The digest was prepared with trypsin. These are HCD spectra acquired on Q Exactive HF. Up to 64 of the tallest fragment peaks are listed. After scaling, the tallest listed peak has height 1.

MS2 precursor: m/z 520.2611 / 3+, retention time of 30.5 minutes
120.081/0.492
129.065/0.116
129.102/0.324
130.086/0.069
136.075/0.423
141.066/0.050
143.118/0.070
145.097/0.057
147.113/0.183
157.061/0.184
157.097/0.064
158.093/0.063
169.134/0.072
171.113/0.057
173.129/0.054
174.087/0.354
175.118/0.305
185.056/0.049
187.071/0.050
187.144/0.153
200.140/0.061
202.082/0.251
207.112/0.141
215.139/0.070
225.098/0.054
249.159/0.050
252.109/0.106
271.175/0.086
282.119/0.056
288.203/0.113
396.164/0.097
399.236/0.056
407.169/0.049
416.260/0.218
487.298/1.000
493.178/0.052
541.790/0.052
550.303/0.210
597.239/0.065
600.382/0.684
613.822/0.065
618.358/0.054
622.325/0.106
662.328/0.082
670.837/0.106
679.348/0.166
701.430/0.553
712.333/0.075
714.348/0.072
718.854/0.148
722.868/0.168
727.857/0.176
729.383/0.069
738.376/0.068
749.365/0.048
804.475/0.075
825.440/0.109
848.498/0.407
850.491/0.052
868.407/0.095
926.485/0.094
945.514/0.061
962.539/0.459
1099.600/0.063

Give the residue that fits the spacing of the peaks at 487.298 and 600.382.
The step is 113.084; leucine or isoleucine (L/I) has residue mass 113.084 and matches it.

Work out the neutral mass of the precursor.
Neutral mass: 1557.761 Da; formula: (m/z − 1.00728) × 3.

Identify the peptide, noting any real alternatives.
NSNGSHNFTIAQLR (0.99)

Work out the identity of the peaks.
120.081 F immonium; 158.093 y(1)-NH3; 174.087 a(2); 175.118 y(1); 185.056 b(2)-NH3; 187.144 internal-TI-CO; 202.082 b(2); 215.139 internal-TI; 225.098 internal-SH; 252.109 internal-HN; 271.175 y(2)-NH3; 282.119 internal-GSH; 288.203 y(2); 396.164 internal-NGSH; 399.236 y(3)-NH3; 416.260 y(3); 487.298 y(4); 541.790 y(9)-NH3^2; 550.303 y(9)^2; 597.239 b(6); 600.382 y(5); 613.822 y(11)-NH3^2; 622.325 y(11)^2; 670.837 y(12)-NH3^2; 679.348 y(12)^2; 701.430 y(6); 714.348 y(13)-NH3^2; 722.868 y(13)^2; 848.498 y(7); 945.514 y(8)-NH3; 962.539 y(8); 1099.600 y(9)

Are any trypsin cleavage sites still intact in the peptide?
No missed cleavages.

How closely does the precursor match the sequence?
The expected m/z is 520.2622, making the error -2.1 ppm.